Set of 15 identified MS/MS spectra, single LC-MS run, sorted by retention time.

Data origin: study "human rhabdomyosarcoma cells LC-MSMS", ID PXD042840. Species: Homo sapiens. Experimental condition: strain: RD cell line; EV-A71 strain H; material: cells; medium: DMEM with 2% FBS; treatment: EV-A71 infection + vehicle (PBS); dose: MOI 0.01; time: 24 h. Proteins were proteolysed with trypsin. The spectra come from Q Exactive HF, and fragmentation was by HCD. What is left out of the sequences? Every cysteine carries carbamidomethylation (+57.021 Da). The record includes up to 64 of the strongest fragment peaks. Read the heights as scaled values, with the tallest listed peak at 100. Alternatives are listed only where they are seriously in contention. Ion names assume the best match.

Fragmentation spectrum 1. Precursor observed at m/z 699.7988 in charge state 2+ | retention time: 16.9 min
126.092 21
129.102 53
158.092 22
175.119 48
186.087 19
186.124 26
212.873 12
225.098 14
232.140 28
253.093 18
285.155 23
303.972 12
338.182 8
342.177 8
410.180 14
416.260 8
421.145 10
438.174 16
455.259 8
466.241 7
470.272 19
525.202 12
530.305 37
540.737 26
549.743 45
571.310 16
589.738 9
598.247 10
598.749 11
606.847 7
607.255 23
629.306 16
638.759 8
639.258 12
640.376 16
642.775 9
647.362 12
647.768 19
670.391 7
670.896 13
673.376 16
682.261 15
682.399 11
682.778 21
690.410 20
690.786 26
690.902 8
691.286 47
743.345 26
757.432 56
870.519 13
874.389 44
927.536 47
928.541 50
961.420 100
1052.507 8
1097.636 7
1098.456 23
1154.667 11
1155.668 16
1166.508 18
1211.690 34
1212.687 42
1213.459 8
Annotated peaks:
a(2): 158.092
y(1): 175.119
b(2): 186.087
y(2): 338.182
a(4): 410.180
b(4)-NH3: 421.145
b(4): 438.174
y(3): 466.241
b(5): 525.202
y(8)-H2O 2+: 540.737
y(8) 2+: 549.743
y(9)-H2O 2+: 598.247
y(9)-NH3 2+: 598.749
y(9) 2+: 607.255
y(4): 629.306
y(10) 2+: 642.775
precursor-H2O 2+: 690.786
precursor-NH3 2+: 691.286
y(5): 743.345
y(6): 874.389
y(7): 961.420
Matches: {"NADHSMNYQYR": "99%"}

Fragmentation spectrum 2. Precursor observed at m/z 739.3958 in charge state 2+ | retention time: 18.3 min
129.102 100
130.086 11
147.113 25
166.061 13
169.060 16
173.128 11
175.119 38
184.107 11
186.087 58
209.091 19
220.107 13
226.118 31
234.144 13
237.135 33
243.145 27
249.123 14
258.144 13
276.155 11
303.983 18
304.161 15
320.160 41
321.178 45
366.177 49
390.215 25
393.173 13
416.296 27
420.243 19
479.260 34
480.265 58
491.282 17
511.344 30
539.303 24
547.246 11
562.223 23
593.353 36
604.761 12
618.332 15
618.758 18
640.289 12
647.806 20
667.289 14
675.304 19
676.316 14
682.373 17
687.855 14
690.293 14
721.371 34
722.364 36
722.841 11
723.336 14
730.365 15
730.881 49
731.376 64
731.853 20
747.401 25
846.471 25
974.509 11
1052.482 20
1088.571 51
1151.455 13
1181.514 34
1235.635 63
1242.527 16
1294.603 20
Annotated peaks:
y(1): 175.119
b(2)-NH3: 226.118
b(2): 243.145
b(3): 390.215
y(3): 416.296
y(8)-NH3 2+: 479.260
y(10) 2+: 618.332
y(11) 2+: 682.373
y(6)-NH3: 730.365
precursor-NH3 2+: 730.881
b(6): 731.376
y(6): 747.401
y(7): 846.471
y(8): 974.509
y(9): 1088.571
y(10): 1235.635
Matches: {"NKFNQVESDKLR": "99%"}

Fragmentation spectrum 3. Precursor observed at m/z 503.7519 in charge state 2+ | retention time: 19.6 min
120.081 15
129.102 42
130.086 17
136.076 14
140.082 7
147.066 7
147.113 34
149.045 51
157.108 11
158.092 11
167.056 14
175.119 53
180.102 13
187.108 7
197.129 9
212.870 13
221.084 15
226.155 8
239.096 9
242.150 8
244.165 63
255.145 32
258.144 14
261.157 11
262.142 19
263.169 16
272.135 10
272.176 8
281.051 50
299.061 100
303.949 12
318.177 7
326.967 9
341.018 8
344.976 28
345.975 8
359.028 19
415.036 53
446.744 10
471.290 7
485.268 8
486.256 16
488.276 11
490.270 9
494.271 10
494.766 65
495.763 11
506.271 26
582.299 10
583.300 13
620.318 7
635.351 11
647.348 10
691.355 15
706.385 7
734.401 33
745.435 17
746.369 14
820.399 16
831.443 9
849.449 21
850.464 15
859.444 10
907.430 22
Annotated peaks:
imm(F): 120.081
y(1)-H2O: 157.108
y(1)-NH3: 158.092
y(1): 175.119
b(2): 187.108
y(4): 506.271
y(5): 620.318
y(6): 691.355
y(7): 820.399
y(8): 907.430
Matches: {"VSEANPSFR": "90%"}

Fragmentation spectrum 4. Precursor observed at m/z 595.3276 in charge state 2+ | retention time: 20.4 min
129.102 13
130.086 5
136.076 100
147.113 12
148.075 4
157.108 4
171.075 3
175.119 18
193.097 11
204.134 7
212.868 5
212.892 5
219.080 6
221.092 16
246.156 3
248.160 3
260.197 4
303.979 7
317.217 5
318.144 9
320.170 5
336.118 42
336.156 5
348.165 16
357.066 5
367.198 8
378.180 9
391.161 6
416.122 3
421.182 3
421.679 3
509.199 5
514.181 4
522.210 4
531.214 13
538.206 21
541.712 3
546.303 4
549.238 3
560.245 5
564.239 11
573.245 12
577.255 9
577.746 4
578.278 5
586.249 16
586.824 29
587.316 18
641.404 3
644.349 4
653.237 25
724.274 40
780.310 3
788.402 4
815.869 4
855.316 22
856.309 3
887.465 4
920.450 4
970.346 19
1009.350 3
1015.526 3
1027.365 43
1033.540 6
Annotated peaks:
y(1)-H2O: 157.108
y(1): 175.119
b(4): 546.303
y(5): 644.349
b(6): 788.402
b(7): 887.465
y(7): 920.450
b(8): 1015.526
y(8): 1033.540
Matches: {"RLFEQNVQR": "90%"}

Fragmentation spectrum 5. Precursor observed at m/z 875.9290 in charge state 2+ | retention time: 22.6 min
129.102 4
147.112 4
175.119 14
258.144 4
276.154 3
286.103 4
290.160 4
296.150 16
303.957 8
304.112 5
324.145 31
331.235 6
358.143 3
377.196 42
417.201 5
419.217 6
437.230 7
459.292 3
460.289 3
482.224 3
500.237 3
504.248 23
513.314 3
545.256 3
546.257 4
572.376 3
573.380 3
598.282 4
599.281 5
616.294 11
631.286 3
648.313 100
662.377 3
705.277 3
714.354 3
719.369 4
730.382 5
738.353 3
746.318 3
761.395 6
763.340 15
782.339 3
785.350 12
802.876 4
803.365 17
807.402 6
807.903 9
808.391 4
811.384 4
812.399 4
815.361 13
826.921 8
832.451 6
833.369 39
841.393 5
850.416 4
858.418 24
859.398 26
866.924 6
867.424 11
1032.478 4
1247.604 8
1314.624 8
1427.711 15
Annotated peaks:
y(1)-H2O: 129.102
y(1): 147.112
y(2)-H2O: 258.144
y(2): 276.154
a(2): 296.150
b(2): 324.145
int. PME: 358.143
b(3)-H2O: 419.217
b(3): 437.230
y(4): 504.248
y(13) 2+: 714.354
y(6): 719.369
b(13) 2+: 738.353
b(7): 782.339
b(14) 2+: 802.876
y(14) 2+: 807.402
y(14) 2+ 13C: 807.903
y(7): 832.451
precursor-H2O 2+: 866.924
precursor-NH3 2+: 867.424
b(9): 1032.478
b(11): 1247.604
y(12): 1314.624
y(13): 1427.711
Matches: {"HWIGCGAHLSKPMEK": "99%"}

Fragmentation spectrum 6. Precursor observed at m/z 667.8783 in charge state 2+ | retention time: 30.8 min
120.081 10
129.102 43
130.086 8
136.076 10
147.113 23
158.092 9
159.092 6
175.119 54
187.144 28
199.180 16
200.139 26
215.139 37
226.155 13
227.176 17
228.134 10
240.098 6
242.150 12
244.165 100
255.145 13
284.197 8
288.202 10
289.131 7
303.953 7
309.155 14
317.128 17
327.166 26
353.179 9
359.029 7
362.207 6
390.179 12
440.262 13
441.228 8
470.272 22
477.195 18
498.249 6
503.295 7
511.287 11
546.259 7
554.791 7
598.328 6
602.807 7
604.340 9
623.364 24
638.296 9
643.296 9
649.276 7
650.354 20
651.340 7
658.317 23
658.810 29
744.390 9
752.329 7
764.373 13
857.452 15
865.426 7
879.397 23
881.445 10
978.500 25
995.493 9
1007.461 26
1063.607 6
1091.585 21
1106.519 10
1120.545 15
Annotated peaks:
y(1)-H2O: 129.102
y(1)-NH3: 130.086
y(1): 147.113
a(2): 199.180
y(2)-H2O: 226.155
b(2): 227.176
y(2): 244.165
y(8) 2+: 441.228
y(9) 2+: 498.249
y(10) 2+: 554.791
y(7): 744.390
y(8): 881.445
b(9): 978.500
y(9): 995.493
b(10): 1091.585
Matches: {"LLLNHASDNIPK": "99%"}

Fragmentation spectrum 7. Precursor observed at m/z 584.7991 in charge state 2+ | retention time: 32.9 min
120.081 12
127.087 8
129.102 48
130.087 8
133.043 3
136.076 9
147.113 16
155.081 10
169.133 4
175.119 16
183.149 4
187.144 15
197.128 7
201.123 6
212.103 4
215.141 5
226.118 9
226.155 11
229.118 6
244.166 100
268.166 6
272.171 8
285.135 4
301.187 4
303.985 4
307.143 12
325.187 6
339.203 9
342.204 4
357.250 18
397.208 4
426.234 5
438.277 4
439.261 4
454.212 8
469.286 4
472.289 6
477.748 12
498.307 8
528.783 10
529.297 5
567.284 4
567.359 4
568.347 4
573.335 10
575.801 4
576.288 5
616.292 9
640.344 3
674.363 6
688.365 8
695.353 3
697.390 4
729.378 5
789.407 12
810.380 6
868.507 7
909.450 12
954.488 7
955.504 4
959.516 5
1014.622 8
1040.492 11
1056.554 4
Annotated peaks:
imm(F): 120.081
y(1)-H2O: 129.102
y(1)-NH3: 130.087
imm(C(cam)): 133.043
y(1): 147.113
y(2): 307.143
y(3): 454.212
precursor-NH3 2+: 576.288
y(5): 695.353
y(6): 810.380
y(7): 909.450
y(8): 1040.492
Matches: {"KMVDQLFCK": "99%"}

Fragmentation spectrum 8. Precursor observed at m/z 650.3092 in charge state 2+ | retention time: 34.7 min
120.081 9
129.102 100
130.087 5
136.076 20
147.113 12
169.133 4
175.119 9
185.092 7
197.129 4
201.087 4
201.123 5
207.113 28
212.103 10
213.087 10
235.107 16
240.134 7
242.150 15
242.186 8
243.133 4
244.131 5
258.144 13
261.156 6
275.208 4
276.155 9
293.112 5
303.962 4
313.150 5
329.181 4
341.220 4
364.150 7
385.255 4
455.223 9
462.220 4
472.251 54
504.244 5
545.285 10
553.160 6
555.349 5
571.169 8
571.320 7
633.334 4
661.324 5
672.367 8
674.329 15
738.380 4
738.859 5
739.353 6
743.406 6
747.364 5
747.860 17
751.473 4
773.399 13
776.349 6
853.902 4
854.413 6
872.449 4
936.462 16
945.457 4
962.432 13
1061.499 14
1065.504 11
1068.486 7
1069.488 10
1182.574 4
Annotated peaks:
imm(Y): 136.076
y(1): 175.119
a(2): 207.113
b(2): 235.107
b(3): 364.150
y(3): 385.255
y(4): 545.285
y(5): 674.329
y(6): 773.399
y(7): 936.462
y(8): 1065.504
Matches: {"AYEYVECPIR": "99%"}

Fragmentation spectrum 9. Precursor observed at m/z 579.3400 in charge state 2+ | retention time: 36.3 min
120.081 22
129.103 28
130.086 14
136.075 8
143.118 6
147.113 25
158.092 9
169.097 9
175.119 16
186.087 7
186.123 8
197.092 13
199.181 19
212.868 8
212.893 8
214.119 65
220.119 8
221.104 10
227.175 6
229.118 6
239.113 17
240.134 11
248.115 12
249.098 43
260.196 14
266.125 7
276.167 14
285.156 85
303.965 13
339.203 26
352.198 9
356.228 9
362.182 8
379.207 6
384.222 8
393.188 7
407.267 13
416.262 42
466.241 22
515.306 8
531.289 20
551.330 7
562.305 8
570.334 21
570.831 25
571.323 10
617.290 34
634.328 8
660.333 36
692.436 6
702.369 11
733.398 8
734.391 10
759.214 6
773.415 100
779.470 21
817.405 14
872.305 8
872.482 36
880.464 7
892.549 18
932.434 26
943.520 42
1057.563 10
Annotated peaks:
imm(F): 120.081
y(1)-H2O: 129.103
y(1)-NH3: 130.086
y(1): 147.113
b(2)-H2O: 248.115
b(2)-NH3: 249.098
y(2): 260.196
b(2): 266.125
b(3)-NH3: 362.182
b(3): 379.207
y(3): 407.267
b(4): 466.241
y(9) 2+: 515.306
precursor-H2O 2+: 570.334
precursor-NH3 2+: 570.831
b(6)-H2O: 634.328
y(6): 692.436
b(7)-H2O: 733.398
b(7)-NH3: 734.391
y(7): 779.470
b(8)-H2O: 880.464
y(8): 892.549
Matches: {"QHLSSVVFIK": "99%"}

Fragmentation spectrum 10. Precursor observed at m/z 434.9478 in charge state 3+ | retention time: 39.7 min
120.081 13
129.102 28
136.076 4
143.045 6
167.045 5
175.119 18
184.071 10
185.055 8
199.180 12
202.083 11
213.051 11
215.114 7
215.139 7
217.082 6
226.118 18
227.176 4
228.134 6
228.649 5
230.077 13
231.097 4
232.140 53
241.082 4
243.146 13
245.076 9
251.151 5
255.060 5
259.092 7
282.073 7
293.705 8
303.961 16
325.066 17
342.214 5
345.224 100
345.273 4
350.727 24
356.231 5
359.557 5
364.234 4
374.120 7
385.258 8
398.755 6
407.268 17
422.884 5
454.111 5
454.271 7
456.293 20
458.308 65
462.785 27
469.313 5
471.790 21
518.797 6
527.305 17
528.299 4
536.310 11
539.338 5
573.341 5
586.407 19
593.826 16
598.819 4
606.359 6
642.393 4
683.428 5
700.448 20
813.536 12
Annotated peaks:
y(1): 175.119
a(2): 199.180
b(2): 227.176
y(4) 2+: 228.649
y(3)-NH3: 342.214
y(9) 3+: 359.557
b(3): 364.234
y(4): 456.293
b(5): 606.359
Matches: {"LIHLEIKPAIR": "90%"}
Probably co-isolated: NDEELNKLLGR [z=3] - b(2) 230.077, y(2) 232.140, y(3) 345.224, y(4) 458.308, y(5) 586.407, y(6) 700.448, y(7) 813.536

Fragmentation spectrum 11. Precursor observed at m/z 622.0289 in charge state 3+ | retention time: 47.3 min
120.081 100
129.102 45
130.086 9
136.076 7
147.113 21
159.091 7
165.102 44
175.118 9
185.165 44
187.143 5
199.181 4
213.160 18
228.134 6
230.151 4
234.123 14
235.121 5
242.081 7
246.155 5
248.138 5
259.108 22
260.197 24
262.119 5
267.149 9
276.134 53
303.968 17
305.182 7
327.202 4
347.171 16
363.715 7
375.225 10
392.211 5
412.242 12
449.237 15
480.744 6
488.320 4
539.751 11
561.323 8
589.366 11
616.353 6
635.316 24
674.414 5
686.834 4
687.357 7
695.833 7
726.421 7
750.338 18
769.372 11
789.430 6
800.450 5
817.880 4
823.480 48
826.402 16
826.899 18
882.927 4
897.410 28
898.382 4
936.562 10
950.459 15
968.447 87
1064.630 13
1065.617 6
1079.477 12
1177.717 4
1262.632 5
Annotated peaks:
y(1): 175.118
b(2): 230.151
y(6) 2+: 363.715
b(7)-NH3 2+: 392.211
y(7) 2+: 412.242
y(4): 488.320
b(10)-NH3 2+: 561.323
y(5): 589.366
precursor-NH3 3+: 616.353
b(6): 687.357
y(6): 726.421
b(7): 800.450
y(7): 823.480
y(8): 936.562
y(9): 1064.630
y(10): 1177.717
Matches: {"KTTIENIQLPHTLLSR": "99%"}
Probably co-isolated: FQAFDWGSSAK [z=2] - y(1) 147.113, b(2) 276.134, y(3) 305.182, b(3) 347.171, y(5) 449.237, y(6) 635.316, y(7) 750.338, y(8) 897.410, y(9) 968.447

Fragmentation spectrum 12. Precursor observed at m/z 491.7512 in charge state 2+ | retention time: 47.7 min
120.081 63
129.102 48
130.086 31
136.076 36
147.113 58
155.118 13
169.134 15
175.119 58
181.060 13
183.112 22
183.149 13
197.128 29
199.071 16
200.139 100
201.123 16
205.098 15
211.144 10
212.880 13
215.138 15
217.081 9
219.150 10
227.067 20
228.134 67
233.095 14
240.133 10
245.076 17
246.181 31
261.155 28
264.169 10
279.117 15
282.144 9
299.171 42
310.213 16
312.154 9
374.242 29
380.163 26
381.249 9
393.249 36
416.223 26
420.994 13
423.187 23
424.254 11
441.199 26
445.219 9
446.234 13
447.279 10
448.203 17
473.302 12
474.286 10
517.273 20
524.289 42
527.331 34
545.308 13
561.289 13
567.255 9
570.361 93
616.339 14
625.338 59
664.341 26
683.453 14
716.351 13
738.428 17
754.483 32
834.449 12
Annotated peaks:
imm(F): 120.081
y(1)-H2O: 129.102
y(1)-NH3: 130.086
y(1): 147.113
a(2): 217.081
b(2)-H2O: 227.067
b(2): 245.076
y(2): 246.181
int. TMF: 380.163
y(3): 393.249
b(4)-H2O: 441.199
y(4): 524.289
y(5): 625.338
y(6): 738.428
Matches: {"EDLTMFVK": "99%"}

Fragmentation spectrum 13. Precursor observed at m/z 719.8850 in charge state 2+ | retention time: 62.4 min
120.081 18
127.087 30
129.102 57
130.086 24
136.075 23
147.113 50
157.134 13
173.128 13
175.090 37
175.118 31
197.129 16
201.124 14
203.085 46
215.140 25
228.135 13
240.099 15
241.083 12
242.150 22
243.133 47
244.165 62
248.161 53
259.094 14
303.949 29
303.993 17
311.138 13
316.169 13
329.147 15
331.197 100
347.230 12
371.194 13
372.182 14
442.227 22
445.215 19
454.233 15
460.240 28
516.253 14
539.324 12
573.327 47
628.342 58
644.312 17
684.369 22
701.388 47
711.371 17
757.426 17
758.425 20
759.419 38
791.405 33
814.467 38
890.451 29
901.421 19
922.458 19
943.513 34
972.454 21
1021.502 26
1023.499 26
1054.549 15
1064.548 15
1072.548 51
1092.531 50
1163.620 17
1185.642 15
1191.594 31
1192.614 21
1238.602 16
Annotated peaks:
imm(F): 120.081
y(1)-H2O: 129.102
y(1)-NH3: 130.086
y(1): 147.113
y(2): 248.161
y(3): 347.230
precursor-NH3 2+: 711.371
b(6): 759.419
b(7): 890.451
b(8): 1021.502
b(9): 1092.531
b(10): 1191.594
Matches: {"RLNIFDMMAVTK": "99%"}
Probably co-isolated: AMLEAQQEALEELQLESPK [z=3] - b(2) 203.085, y(2) 244.165, b(3) 316.169, y(3) 331.197, y(4) 460.240, y(5) 573.327, b(6) 644.312, y(6) 701.388, y(7) 814.467, y(8) 943.513, y(9) 1072.548, y(10) 1185.642

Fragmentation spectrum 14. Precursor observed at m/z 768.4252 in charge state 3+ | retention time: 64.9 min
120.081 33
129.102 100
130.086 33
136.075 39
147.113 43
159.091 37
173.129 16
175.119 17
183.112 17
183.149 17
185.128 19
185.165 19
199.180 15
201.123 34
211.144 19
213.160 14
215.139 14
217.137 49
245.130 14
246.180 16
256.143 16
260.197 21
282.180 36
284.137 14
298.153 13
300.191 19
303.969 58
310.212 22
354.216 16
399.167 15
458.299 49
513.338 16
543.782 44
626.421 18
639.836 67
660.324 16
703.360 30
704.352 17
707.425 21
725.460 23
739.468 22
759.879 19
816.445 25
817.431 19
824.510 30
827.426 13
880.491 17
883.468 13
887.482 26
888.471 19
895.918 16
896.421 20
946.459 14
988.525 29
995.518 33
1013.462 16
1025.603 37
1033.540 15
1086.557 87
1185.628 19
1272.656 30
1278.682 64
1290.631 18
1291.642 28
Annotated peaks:
y(1)-H2O: 129.102
y(1)-NH3: 130.086
imm(Y): 136.075
y(1): 147.113
imm(W): 159.091
int. PWD: 399.167
y(4): 458.299
b(5): 513.338
b(6): 626.421
y(10) 2+: 639.836
y(7): 880.491
y(8): 995.518
b(10): 1025.603
Matches: {"KSILALVDGQPWDMYKPLTK": "90%"}

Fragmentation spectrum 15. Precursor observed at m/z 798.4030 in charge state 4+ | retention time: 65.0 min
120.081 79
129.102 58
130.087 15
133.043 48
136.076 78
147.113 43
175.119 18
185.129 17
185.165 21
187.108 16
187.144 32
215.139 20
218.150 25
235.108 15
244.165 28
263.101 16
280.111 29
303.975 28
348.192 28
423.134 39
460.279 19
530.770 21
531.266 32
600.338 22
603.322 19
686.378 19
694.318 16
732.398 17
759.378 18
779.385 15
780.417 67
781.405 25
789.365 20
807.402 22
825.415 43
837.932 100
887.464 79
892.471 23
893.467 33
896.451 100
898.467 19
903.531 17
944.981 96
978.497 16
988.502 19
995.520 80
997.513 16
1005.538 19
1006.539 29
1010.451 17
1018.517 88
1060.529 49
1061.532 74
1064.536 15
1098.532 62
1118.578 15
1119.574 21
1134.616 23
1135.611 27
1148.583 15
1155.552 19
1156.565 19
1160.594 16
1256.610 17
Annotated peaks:
imm(F): 120.081
y(1)-H2O: 129.102
y(1)-NH3: 130.087
imm(C(cam)): 133.043
imm(Y): 136.076
y(1): 147.113
int. LA: 185.129
y(2): 218.150
int. FD-CO: 235.108
int. FD: 263.101
int. CFD: 423.134
y(4): 460.279
y(12) 2+: 686.378
y(14) 2+: 780.417
b(7)-H2O: 807.402
b(7): 825.415
y(15) 2+: 837.932
y(16) 2+: 887.464
b(8): 896.451
y(17) 2+: 944.981
b(9)-NH3: 978.497
b(9): 995.520
y(18) 2+: 1018.517
y(19) 2+: 1098.532
b(10): 1155.552
b(10) 13C: 1156.565
Matches: {"KLFYSADAVCFDVDSTVIREEGIDELAK": "90%"}